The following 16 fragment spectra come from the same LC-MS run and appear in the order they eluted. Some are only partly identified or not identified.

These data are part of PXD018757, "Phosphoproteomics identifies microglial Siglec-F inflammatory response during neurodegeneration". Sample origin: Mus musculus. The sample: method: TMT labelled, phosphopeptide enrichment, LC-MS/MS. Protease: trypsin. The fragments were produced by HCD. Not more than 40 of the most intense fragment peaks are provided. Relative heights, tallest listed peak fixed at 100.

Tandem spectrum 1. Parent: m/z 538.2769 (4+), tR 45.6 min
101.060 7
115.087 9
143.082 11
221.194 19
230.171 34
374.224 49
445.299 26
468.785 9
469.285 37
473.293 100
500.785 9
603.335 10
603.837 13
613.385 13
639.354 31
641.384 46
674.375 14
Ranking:
1. [TMT6plex]-GSVPAAAAES[Phospho]PSM[Oxidation]HRK[TMT6plex] - 85%
2. [TMT6plex]-GSVPAAAAESPS[Phospho]M[Oxidation]HRK[TMT6plex] - 5%
The site of the modification is ambiguous.
Explained peaks, taking the likeliest candidate: 115.087 = int(AA-CO), 143.082 = int(AA), 230.171 = intact tag, 374.224 = b2, 445.299 = a3, 468.785 = y6-CH4SO++, 473.293 = b3, 500.785 = y6++, 613.385 = a5, 641.384 = b5

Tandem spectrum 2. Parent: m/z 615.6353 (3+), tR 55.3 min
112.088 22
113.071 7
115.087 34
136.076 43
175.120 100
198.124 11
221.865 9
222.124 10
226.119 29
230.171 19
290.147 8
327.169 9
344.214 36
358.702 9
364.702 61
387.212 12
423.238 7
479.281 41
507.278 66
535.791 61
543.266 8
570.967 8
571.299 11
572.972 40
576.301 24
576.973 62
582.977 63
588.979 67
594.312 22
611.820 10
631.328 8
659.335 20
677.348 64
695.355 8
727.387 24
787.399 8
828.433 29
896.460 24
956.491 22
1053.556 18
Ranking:
1. [TMT6plex]-GGYST[Phospho]PQTLANRDR - 98%
Explained peaks: 112.088 = immonium R-NH3, 136.076 = immonium Y, 175.120 = y1, 198.124 = int(PQ-CO), 226.119 = int(PQ), 230.171 = intact tag, 290.147 = y2, 327.169 = int(PQT), 344.214 = b2, 423.238 = y7++, 479.281 = a3, 507.278 = b3, 535.791 = y9++, 543.266 = y4-NH3, 576.301 = b4-H2O, 582.977 = precursor-H3PO4+++, 594.312 = b4, 631.328 = y5, 677.348 = b5-H3PO4, 727.387 = y6-NH3, 828.433 = y7-NH3, 956.491 = y8-NH3, 1053.556 = y9-NH3

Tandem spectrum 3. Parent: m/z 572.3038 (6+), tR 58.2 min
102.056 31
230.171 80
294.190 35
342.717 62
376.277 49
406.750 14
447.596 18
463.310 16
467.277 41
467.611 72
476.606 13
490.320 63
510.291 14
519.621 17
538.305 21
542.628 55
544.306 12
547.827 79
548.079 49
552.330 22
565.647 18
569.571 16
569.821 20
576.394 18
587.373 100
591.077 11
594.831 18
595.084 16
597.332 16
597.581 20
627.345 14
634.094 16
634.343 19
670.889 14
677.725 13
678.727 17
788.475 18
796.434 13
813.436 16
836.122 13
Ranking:
1. [TMT6plex]-RPNK[TMT6plex]QEESES[Phospho]PVDRPLTENPPNK[TMT6plex] - 75%
2. [TMT6plex]-RPNK[TMT6plex]QEES[Phospho]ESPVDRPLTENPPNK[TMT6plex] - 10%
The site of the modification is ambiguous.
Explained peaks, taking the likeliest candidate: 102.056 = immonium E, 230.171 = intact tag, 294.190 = y3++, 342.717 = y4++, 376.277 = y1, 447.596 = b7+++, 476.606 = b8+++, 490.320 = y2, 519.621 = b9+++, 587.373 = y3, 670.889 = b7++, 796.434 = y12-NH3++, 813.436 = b10-H3PO4++

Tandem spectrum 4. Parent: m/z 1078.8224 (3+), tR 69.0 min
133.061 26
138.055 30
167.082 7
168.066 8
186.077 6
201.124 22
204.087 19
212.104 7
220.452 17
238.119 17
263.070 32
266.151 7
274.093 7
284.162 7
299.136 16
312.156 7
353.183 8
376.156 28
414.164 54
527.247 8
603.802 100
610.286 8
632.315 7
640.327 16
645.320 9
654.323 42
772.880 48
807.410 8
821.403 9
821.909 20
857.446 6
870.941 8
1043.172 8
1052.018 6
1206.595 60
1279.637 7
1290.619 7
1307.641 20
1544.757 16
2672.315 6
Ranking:
1. [TMT6plex]-RQSQTSSSDTPAS[Phospho]PVSSSTPNSDIM[Oxidation]DIN - 90%
Explained peaks: 133.061 = y1, 212.104 = int(PN), 263.070 = int(M[Oxidation]D), 266.151 = int(PVS-H2O), 284.162 = int(PVS), 299.136 = int(PNS), 376.156 = int(DIM[Oxidation]), 414.164 = int(PNSD), 527.247 = int(PNSDI), 603.802 = b9++, 645.320 = b10-H2O++, 654.323 = b10++, 772.880 = b13-H3PO4++, 821.403 = b14-H3PO4++, 870.941 = b15-H3PO4++, 1052.018 = b19-H3PO4++, 1206.595 = b9, 1290.619 = b10-NH3, 1307.641 = b10, 1544.757 = b13-H3PO4

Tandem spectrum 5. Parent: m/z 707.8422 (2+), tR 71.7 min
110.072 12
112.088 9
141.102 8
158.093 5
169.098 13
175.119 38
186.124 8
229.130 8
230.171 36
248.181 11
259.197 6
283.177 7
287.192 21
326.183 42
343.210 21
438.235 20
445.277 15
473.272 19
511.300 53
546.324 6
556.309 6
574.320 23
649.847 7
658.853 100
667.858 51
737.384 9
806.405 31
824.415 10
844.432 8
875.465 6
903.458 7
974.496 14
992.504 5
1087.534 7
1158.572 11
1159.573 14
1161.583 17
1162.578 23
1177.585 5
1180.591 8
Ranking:
1. [TMT6plex]-GWTYS[Phospho]PAPAR - 99%
Explained peaks: 112.088 = immonium R-NH3, 141.102 = int(PA-CO), 158.093 = y1-NH3, 169.098 = int(PA), 175.119 = y1, 229.130 = y2-NH3, 230.171 = intact tag, 259.197 = a1, 287.192 = b1, 326.183 = y3-NH3, 343.210 = y3, 445.277 = a2, 473.272 = b2, 511.300 = y5, 546.324 = a3, 556.309 = b3-H2O, 574.320 = b3, 658.853 = precursor-H3PO4++, 737.384 = b4, 806.405 = b5-H3PO4, 844.432 = y8-H3PO4, 903.458 = b6-H3PO4, 974.496 = b7-H3PO4

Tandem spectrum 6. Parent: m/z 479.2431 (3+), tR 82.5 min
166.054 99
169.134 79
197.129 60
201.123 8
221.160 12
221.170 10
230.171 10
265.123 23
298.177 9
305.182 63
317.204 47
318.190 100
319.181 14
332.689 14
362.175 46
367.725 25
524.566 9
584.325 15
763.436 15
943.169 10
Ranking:
1. [TMT6plex]-SPTS[Phospho]PVPVPVM[Oxidation] - 85%
2. [TMT6plex]-SPT[Phospho]SPVPVPVM[Oxidation] - 10%
The site of the modification is ambiguous.
Explained peaks, taking the likeliest candidate: 166.054 = y1, 201.123 = y2-CH4SO, 230.171 = intact tag, 265.123 = y2, 298.177 = y3-CH4SO, 317.204 = b1, 362.175 = y3, 584.325 = b4-H3PO4

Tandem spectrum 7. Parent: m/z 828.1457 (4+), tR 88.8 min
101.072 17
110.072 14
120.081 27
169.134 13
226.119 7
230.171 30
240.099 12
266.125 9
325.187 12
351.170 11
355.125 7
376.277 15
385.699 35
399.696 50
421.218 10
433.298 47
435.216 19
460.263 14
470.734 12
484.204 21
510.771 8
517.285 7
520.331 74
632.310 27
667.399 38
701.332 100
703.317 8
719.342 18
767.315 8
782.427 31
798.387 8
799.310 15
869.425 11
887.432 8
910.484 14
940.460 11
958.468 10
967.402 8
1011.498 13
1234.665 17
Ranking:
1. [TMT6plex]-TEGDS[Phospho]PAAALSPQM[Oxidation]HQEPVQQDFSGK[TMT6plex] - 99%
Explained peaks: 101.072 = immonium Q, 110.072 = immonium H, 120.081 = immonium F, 226.119 = int(PQ), 230.171 = intact tag, 266.125 = int(HQ), 325.187 = int(PVQ), 376.277 = y1, 433.298 = y2, 460.263 = b2, 510.771 = y7-H2O++, 517.285 = b3, 520.331 = y3, 632.310 = b4, 667.399 = y4, 701.332 = b5-H3PO4, 767.315 = int(PQM[Oxidation]HQE), 782.427 = y5, 798.387 = b6-H3PO4, 799.310 = b5, 869.425 = b7-H3PO4, 910.484 = y6, 940.460 = b8-H3PO4, 967.402 = b7, 1011.498 = b9-H3PO4, 1234.665 = y9

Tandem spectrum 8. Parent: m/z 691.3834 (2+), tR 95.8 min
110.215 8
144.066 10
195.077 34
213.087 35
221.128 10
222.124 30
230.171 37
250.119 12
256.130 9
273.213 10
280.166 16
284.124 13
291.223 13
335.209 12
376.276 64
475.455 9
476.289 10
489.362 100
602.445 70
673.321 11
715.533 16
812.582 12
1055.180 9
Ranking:
1. [Acetyl]-TSATS[Phospho]PIILK[TMT6plex] - 50%
2. [Acetyl]-TS[Phospho]ATSPIILK[TMT6plex] - 35%
3. [Acetyl]-TSAT[Phospho]SPIILK[TMT6plex] - 10%
4. [Acetyl]-T[Phospho]SATSPIILK[TMT6plex] - 5%
The site of the modification is ambiguous.
Explained peaks, taking the likeliest candidate: 144.066 = b1, 213.087 = b2-H2O, 230.171 = intact tag, 284.124 = b3-H2O, 376.276 = y1, 489.362 = y2, 602.445 = y3, 715.533 = y4, 812.582 = y5

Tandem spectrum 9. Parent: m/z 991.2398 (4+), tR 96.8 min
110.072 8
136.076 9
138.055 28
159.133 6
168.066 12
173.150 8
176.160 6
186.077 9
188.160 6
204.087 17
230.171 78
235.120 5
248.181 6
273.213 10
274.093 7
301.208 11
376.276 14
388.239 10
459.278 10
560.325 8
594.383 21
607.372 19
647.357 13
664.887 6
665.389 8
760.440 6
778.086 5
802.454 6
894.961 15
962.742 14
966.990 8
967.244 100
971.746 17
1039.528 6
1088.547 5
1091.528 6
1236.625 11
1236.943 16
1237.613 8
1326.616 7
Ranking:
1. [TMT6plex]-ASATSLS[Phospho]GSDSETEGK[TMT6plex]QPC[Carbamidomethyl]SDDFK[TMT6plex]DAFK[TMT6plex] - 30%
2. [TMT6plex]-ASATSLSGS[Phospho]DSETEGK[TMT6plex]QPC[Carbamidomethyl]SDDFK[TMT6plex]DAFK[TMT6plex] - 30%
3. [TMT6plex]-ASATSLSGSDSETEGK[TMT6plex]QPC[Carbamidomethyl]S[Phospho]DDFK[TMT6plex]DAFK[TMT6plex] - 15%
4. [TMT6plex]-ASATSLSGSDS[Phospho]ETEGK[TMT6plex]QPC[Carbamidomethyl]SDDFK[TMT6plex]DAFK[TMT6plex] - 10%
5. another sequence or form - 15%
The site of the modification is ambiguous.
Explained peaks, taking the likeliest candidate: 230.171 = intact tag, 273.213 = a1, 301.208 = b1, 376.276 = y1, 388.239 = b2, 459.278 = b3, 560.325 = b4, 594.383 = y3, 607.372 = y6++, 647.357 = b5, 664.887 = y7++, 665.389 = y7++ isotope, 760.440 = b6, 1088.547 = b10-H3PO4

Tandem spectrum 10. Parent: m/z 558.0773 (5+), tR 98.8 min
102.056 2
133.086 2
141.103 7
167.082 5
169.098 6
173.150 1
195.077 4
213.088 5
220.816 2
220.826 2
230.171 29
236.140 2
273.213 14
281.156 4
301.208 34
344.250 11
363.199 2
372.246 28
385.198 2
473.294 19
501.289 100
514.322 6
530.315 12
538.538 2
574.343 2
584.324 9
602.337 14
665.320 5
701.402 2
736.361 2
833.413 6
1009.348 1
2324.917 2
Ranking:
1. [TMT6plex]-AAETVPDLPS[Phospho]PPTEAPAPASNTSTR - 75%
2. [TMT6plex]-AAETVPDLPSPPT[Phospho]EAPAPASNTSTR - 15%
The site of the modification is ambiguous.
Explained peaks, taking the likeliest candidate: 102.056 = immonium E, 141.103 = int(AP-CO), 169.098 = int(AP), 213.088 = int(PD), 230.171 = intact tag, 273.213 = a1, 301.208 = b1, 344.250 = a2, 363.199 = y3, 372.246 = b2, 473.294 = a3, 501.289 = b3, 574.343 = a4, 584.324 = b4-H2O, 602.337 = b4, 665.320 = y6, 701.402 = b5, 736.361 = y7, 833.413 = y8

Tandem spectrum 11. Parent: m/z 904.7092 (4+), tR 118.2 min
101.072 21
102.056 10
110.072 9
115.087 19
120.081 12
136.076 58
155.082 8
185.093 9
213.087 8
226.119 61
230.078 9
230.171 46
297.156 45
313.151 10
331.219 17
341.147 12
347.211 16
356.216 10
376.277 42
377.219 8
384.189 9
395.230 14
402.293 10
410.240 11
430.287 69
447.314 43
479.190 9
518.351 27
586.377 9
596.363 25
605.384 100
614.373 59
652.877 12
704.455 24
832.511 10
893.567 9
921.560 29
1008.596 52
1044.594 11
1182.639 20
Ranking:
1. [TMT6plex]-TVPSPPISPQALVEGENDEQSS[Phospho]PDQVSAAK[TMT6plex] - 70%
2. [TMT6plex]-TVPSPPISPQALVEGENDEQS[Phospho]SPDQVSAAK[TMT6plex] - 20%
The site of the modification is ambiguous.
Explained peaks, taking the likeliest candidate: 101.072 = immonium Q, 102.056 = immonium E, 185.093 = int(PS), 213.087 = int(PD), 226.119 = int(PQ), 230.078 = int(ND), 230.171 = intact tag, 297.156 = int(PQA), 313.151 = int(SPQ), 331.219 = b1, 341.147 = int(PDQ), 376.277 = y1, 384.189 = int(SPQA), 395.230 = int(SPPI), 402.293 = a2, 410.240 = int(PQAL), 430.287 = b2, 447.314 = y2, 518.351 = y3, 586.377 = a4, 596.363 = b4-H2O, 605.384 = y4, 614.373 = b4, 704.455 = y5, 832.511 = y6, 893.567 = a7, 921.560 = b7, 1008.596 = b8, 1044.594 = y8

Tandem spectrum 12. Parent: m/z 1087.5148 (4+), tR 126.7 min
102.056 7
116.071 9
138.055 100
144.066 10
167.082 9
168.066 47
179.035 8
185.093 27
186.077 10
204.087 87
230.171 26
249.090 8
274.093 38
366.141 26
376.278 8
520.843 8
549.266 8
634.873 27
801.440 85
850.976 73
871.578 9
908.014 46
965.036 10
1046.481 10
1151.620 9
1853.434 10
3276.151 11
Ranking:
1. [TMT6plex]-VGGAK[TMT6plex]PAGGDFGEVLNSTANATSTM[Oxidation]TTEPPPEQM[Oxidation]TES[Phospho]P - 25%
2. [TMT6plex]-VGGAK[TMT6plex]PAGGDFGEVLNSTANATS[Phospho]TM[Oxidation]TTEPPPEQM[Oxidation]TESP - 5%
3. [TMT6plex]-VGGAK[TMT6plex]PAGGDFGEVLNS[Phospho]TANATSTM[Oxidation]TTEPPPEQM[Oxidation]TESP - 5%
4. another sequence or form - 65%
The site of the modification is ambiguous.
Explained peaks, taking the likeliest candidate: 102.056 = immonium E, 116.071 = y1, 185.093 = y2-H3PO4, 230.171 = intact tag, 549.266 = int(PPPEQ), 634.873 = b10++, 801.440 = b13++, 850.976 = b14++, 871.578 = b5

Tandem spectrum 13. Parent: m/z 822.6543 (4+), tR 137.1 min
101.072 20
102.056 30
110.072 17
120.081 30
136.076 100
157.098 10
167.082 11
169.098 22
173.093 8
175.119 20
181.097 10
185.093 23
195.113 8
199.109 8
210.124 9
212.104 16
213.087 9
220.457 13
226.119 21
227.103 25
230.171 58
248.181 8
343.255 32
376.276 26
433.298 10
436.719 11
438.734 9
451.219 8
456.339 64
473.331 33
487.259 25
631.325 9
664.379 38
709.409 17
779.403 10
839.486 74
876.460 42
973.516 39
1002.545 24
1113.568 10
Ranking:
1. [TMT6plex]-LLPNGDYLNM[Oxidation]SPSEAGTAGT[Phospho]PPDFSAALR - 50%
2. [TMT6plex]-LLPNGDYLNM[Oxidation]S[Phospho]PSEAGTAGTPPDFSAALR - 25%
3. [TMT6plex]-LLPNGDYLNM[Oxidation]SPS[Phospho]EAGTAGTPPDFSAALR - 5%
4. another sequence or form - 20%
The site of the modification is ambiguous.
Explained peaks, taking the likeliest candidate: 102.056 = immonium E, 120.081 = immonium F, 136.076 = immonium Y, 157.098 = int(SP-CO), 167.082 = int(SP-H2O), 173.093 = int(TA), 175.119 = y1, 185.093 = int(SP), 195.113 = int(PP), 212.104 = int(PN), 213.087 = int(PD), 230.171 = intact tag, 343.255 = b1, 438.734 = y8++, 456.339 = b2, 487.259 = y9++, 664.379 = y6, 779.403 = y7, 839.486 = b6, 876.460 = y8, 973.516 = y9, 1002.545 = b7, 1113.568 = y11-H3PO4

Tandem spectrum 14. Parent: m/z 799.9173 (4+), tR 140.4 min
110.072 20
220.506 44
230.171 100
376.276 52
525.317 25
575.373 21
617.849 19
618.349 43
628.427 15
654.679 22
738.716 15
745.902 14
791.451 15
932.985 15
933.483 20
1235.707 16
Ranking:
1. [TMT6plex]-K[TMT6plex]QAFDADPC[Carbamidomethyl]RFS[Phospho]PPHLTDAQK[TMT6plex] - 90%
Explained peaks: 110.072 = immonium H, 230.171 = intact tag, 376.276 = y1, 575.373 = y3, 617.849 = b7++, 618.349 = y9++, 791.451 = y5, 932.985 = y14-H3PO4++, 933.483 = y14-H3PO4++ isotope, 1235.707 = y9

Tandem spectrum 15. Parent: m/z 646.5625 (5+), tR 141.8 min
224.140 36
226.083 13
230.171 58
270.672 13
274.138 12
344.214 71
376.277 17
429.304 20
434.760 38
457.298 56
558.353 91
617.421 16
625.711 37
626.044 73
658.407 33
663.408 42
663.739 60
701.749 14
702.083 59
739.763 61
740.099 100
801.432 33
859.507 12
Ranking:
1. [TMT6plex]-NLTSS[Phospho]SLNDISDK[TMT6plex]PEK[TMT6plex]DQLK[TMT6plex] - 35%
2. [TMT6plex]-NLTS[Phospho]SSLNDISDK[TMT6plex]PEK[TMT6plex]DQLK[TMT6plex] - 30%
3. [TMT6plex]-NLTSSS[Phospho]LNDISDK[TMT6plex]PEK[TMT6plex]DQLK[TMT6plex] - 20%
4. [TMT6plex]-NLTSSSLNDIS[Phospho]DK[TMT6plex]PEK[TMT6plex]DQLK[TMT6plex] - 10%
The site of the modification is ambiguous.
Explained peaks, taking the likeliest candidate: 230.171 = intact tag, 344.214 = b1, 376.277 = y1, 429.304 = a2, 457.298 = b2, 558.353 = b3, 617.421 = y3, 625.711 = y10+++, 626.044 = y10+++ isotope, 658.407 = y7++, 663.408 = y11+++, 663.739 = y11+++ isotope, 701.749 = y12+++, 739.763 = y13+++, 740.099 = y13+++ isotope, 801.432 = b6-H3PO4

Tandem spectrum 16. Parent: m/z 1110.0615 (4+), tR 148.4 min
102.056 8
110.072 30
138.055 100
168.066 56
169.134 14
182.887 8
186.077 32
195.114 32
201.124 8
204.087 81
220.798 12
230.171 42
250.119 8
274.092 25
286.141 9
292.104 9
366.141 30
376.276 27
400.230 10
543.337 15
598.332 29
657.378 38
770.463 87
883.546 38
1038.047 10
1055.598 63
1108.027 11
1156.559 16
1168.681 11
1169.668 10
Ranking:
1. [TMT6plex]-EALNIIGDISTSTVSTPVPPPVDDTWLQNTSGHS[Phospho]PTPQR - 65%
2. [TMT6plex]-EALNIIGDISTSTVSTPVPPPVDDTWLQNTS[Phospho]GHSPTPQR - 15%
3. [TMT6plex]-EALNIIGDISTSTVSTPVPPPVDDTWLQNT[Phospho]SGHSPTPQR - 5%
4. another sequence or form - 15%
The site of the modification is ambiguous.
Explained peaks, taking the likeliest candidate: 102.056 = immonium E, 110.072 = immonium H, 195.114 = int(PP), 201.124 = int(IS), 230.171 = intact tag, 286.141 = int(IGD), 400.230 = y3, 543.337 = b3, 598.332 = y5, 657.378 = b4, 770.463 = b5, 883.546 = b6, 1055.598 = b8, 1108.027 = y20-H3PO4++, 1156.559 = y21-H3PO4++, 1168.681 = b9